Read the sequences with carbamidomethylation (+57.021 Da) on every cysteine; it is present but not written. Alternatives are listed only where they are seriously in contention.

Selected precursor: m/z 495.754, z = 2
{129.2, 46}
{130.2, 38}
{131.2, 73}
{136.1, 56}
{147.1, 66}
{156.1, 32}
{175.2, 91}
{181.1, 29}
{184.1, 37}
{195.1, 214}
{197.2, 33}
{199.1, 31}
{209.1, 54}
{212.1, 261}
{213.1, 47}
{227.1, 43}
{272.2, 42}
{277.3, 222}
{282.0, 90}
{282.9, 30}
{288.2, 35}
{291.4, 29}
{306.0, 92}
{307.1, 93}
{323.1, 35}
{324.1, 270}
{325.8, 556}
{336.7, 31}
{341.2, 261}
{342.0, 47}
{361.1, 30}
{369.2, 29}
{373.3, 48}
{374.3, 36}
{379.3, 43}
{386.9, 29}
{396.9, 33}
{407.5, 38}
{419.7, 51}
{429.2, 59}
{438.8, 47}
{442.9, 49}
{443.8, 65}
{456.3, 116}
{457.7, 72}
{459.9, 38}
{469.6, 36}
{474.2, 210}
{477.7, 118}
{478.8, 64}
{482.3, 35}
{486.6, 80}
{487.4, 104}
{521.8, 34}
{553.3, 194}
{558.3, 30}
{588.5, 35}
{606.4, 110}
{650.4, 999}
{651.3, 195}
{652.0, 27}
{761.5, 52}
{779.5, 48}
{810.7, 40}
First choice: NPEPPPSPR - high
Modifications: none
Chemical formula: C43H67N13O14
Theoretical neutral mass: 989.4930 Da
Observed mass: 989.493 Da
Residues the ladder does not order: N1-P2, P6-S7
Annotated peaks:
{129.2, 46} unknown
{130.2, 38} unknown
{131.2, 73} unknown
{136.1, 56} unknown
{147.1, 66} unknown
{156.1, 32} unknown
{175.2, 91} y(1)+
{181.1, 29} unknown
{184.1, 37} a(2)+
{195.1, 214} b(2)-NH3+
{197.2, 33} unknown
{199.1, 31} unknown
{209.1, 54} unknown
{212.1, 261} b(2)+
{213.1, 47} unknown
{227.1, 43} unknown
{272.2, 42} y(2)+
{277.3, 222} y(5)++
{282.0, 90} unknown
{282.9, 30} unknown
{288.2, 35} unknown
{291.4, 29} unknown
{306.0, 92} unknown
{307.1, 93} unknown
{323.1, 35} b(3)-H2O+
{324.1, 270} b(3)-NH3+
{325.8, 556} y(6)++
{336.7, 31} unknown
{341.2, 261} b(3)+
{342.0, 47} unknown
{361.1, 30} unknown
{369.2, 29} unknown
{373.3, 48} unknown
{374.3, 36} unknown
{379.3, 43} unknown
{386.9, 29} unknown
{396.9, 33} unknown
{407.5, 38} unknown
{419.7, 51} unknown
{429.2, 59} unknown
{438.8, 47} unknown
{442.9, 49} unknown
{443.8, 65} unknown
{456.3, 116} y(4)+
{457.7, 72} unknown
{459.9, 38} unknown
{469.6, 36} unknown
{474.2, 210} unknown
{477.7, 118} unknown
{478.8, 64} unknown
{482.3, 35} unknown
{486.6, 80} unknown
{487.4, 104} unknown
{521.8, 34} unknown
{553.3, 194} y(5)+
{558.3, 30} unknown
{588.5, 35} unknown
{606.4, 110} unknown
{650.4, 999} y(6)+
{651.3, 195} y(6)+ iso1
{652.0, 27} unknown
{761.5, 52} y(7)-H2O+
{779.5, 48} y(7)+
{810.7, 40} unknown

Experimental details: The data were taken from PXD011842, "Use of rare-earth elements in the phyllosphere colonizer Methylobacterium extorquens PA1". Taxonomy: Methylorubrum extorquens PA1. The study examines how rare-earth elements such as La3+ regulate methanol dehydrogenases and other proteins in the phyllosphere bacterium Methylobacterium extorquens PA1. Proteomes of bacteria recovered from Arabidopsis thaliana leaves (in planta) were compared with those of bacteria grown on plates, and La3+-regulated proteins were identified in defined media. Sample details: strain: PA1; material: bacterial cells; setting: in planta (Arabidopsis thaliana phyllosphere). The protein sample was treated with trypsin for digestion. Measured on Orbitrap Fusion (HCD). Fragment masses are of low resolution, good to about 0.5 m/z.